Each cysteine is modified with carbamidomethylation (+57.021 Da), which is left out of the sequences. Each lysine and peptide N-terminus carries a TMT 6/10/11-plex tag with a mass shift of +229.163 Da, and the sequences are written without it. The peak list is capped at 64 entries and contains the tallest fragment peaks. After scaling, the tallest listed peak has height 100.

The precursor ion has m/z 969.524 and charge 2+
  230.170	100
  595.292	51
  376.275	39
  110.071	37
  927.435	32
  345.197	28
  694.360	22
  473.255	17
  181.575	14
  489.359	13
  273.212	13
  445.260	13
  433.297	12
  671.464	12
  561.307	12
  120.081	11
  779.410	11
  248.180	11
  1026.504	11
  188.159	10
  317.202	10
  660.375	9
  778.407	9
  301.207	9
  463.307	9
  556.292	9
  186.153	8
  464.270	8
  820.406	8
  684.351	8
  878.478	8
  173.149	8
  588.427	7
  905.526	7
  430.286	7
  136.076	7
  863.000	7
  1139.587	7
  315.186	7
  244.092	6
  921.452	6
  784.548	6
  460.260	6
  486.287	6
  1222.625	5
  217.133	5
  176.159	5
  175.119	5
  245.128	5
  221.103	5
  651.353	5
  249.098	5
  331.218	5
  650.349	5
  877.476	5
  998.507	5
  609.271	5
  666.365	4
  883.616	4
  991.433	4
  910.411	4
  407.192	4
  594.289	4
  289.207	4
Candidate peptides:
1) DQM(ox)QQDVIM(ox)VLK - 99%
Explained intensity: 43% | Backbone bonds with an ion: 6 of 11 | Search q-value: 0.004 | Observed mass: 1937.033 Da | Stretches of unproven order: M3-D6, V7-M9
What each peak is: 230.17 is cleaved tag, 317.20 is a1, 345.20 is b1, 376.28 is y1, 445.26 is a2, 473.26 is b2, 489.36 is y2, 556.29 is b3-CH4SO, 588.43 is y3, 671.46 is y4-CH4SO, 684.35 is b4-CH4SO, 784.55 is y5-CH4SO, 883.62 is y6-CH4SO, 927.44 is b6-CH4SO, 991.43 is b6, 1026.50 is b7-CH4SO, 1139.59 is b8-CH4SO

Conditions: The sample analysed here came from Mus musculus. Conditions of this sample: strain: C57BL/6J background; material: hippocampus; time: postnatal day 20; extract: total proteome (phospho-enrichment flow-through), high-pH reversed-phase fraction; tmt mix: 5 control and 5 Ndr1/2 double knockout hippocampi; fraction: high-pH fraction 4. The peptides result from digestion with trypsin. The instrument in this experiment was Orbitrap Eclipse; ions were fragmented by HCD.